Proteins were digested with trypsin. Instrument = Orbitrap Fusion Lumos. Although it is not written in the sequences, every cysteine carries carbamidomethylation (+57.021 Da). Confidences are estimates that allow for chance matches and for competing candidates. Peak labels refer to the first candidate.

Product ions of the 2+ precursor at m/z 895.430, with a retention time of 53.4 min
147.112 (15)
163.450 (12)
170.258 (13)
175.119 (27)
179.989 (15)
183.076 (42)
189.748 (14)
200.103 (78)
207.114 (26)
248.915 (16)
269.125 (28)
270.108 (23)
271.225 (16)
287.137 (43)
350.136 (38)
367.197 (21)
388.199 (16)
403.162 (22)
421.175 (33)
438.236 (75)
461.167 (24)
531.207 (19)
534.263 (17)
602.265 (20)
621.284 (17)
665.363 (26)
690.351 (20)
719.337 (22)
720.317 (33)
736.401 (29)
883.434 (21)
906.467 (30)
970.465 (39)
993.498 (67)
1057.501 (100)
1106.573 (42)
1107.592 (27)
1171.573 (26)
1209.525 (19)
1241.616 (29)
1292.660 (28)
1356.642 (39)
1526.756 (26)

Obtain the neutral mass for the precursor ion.
That works out to 1788.845 Da: (m/z − 1.00728) × 2.

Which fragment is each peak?
* 147.112 = y1 +K
* 367.197 = y3 +GY
* 438.236 = y4 +A
* 665.363 = y6 +NI
* 736.401 = y7 +A
* 883.434 = y8 +M[Oxidation]
* 970.465 = y9 +S
* 1057.501 = y10 +S
* 1241.616 = y12 +AL
* 1356.642 = y13 +D
* 200.103 = b2 +AQ
* 287.137 = b3 +S
* 906.467 = y9-64
* 993.498 = y10-64
* 1526.756 = y15-64
* 183.076 = b2-17
* 269.125 = b3-18
* 270.108 = b3-17
* 602.265 = b6-18
* 350.136 = int SFD
* 421.175 = int SFDA

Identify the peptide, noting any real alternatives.
AQSFDALSSM[Oxidation]ANIAGYK
Confidence in the match: 0.99

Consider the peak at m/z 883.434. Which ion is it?
The ion observed at m/z 883.434 is y8. It represents the last 8 residues (MANIAGYK), charge 1+.